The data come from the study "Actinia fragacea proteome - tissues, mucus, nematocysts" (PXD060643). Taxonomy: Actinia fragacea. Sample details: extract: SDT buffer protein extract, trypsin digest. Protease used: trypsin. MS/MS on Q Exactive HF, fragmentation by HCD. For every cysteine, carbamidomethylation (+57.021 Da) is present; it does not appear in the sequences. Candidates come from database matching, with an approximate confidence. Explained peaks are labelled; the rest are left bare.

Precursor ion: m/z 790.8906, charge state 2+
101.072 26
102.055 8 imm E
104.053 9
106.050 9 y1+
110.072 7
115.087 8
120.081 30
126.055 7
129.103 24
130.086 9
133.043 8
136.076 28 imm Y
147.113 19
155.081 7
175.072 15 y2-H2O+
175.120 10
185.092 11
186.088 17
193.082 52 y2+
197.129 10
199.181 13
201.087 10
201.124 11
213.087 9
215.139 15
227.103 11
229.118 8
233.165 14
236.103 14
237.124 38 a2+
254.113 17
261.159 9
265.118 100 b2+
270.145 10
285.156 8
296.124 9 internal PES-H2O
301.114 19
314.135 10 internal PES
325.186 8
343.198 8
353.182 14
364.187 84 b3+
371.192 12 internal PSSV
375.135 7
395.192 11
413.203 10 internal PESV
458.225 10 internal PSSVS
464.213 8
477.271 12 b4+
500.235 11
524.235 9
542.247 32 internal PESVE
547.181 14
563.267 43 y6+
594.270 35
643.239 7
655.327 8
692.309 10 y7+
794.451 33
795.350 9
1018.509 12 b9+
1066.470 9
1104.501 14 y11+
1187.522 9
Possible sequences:
- TYVLPESVEPSSVSS - 99%
PTMs: none
Elemental formula: C69H109N15O27
Monoisotopic mass: 1579.7617 Da
Precursor mass error: +3.1 ppm
Intensity explained: 47%
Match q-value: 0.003
Source protein: Heat shock protein beta-6-like (LOC116303826, A0A6P8IQR8)
Protein positions: 52-66
Order not shown by the fragments: T1-Y2, P5-V8, P10-V13